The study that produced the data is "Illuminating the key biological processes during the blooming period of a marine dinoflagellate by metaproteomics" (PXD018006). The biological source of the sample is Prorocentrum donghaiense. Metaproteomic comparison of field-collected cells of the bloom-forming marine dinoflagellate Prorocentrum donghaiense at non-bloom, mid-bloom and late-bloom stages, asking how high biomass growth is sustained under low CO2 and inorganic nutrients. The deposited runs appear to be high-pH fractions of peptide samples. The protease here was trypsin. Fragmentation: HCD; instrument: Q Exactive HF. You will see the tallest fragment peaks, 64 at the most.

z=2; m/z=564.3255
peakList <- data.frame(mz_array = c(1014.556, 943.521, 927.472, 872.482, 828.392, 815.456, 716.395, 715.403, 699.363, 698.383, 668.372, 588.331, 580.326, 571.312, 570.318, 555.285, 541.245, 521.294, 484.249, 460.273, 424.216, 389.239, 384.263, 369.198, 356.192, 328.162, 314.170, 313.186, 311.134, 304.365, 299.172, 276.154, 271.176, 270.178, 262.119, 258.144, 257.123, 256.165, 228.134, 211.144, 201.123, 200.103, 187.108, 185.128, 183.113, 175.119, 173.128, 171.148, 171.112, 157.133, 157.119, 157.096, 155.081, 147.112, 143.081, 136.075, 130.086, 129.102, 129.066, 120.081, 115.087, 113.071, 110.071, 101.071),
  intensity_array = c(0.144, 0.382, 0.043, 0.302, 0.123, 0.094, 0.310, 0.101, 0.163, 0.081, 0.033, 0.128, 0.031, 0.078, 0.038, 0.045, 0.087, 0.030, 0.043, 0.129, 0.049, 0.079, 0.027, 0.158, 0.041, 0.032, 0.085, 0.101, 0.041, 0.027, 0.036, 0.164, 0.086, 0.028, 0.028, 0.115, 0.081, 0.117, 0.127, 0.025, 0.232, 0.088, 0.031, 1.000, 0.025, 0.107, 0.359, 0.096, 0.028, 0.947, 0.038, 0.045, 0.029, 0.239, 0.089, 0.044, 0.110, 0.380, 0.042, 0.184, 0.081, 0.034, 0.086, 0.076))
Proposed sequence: LAAGVQQAIEK
Reliability: very high
Modifications: none
Formula: C49H86N14O16
Error: +1.6 ppm
Share of listed intensity explained: 72%
Bonds covered: 10 of 10
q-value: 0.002
Order taken from the database: none
Peaks accounted for: y1 147.112, y2 276.154, y3 389.239, y4 460.273, y5 588.331, y6 716.395, y7 815.456, y8 872.482, y9 943.521, y10 1014.556, b2 185.128, b3 256.165, b4 313.186, b7 668.372, y1-H2O 129.102, y1-NH3 130.086, y2-H2O 258.144, y5-H2O 570.318, y5-NH3 571.312, y6-H2O 698.383, y6-NH3 699.363, a2 157.133, internal AA-CO 115.087, internal AG 129.066, internal AA 143.081, internal GV 157.096, internal QA 200.103, internal VQ 228.134, internal QQ 257.123, internal AAGV 299.172, internal AIE 314.170, internal QQA 328.162, internal VQQ 356.192, immonium Q 101.071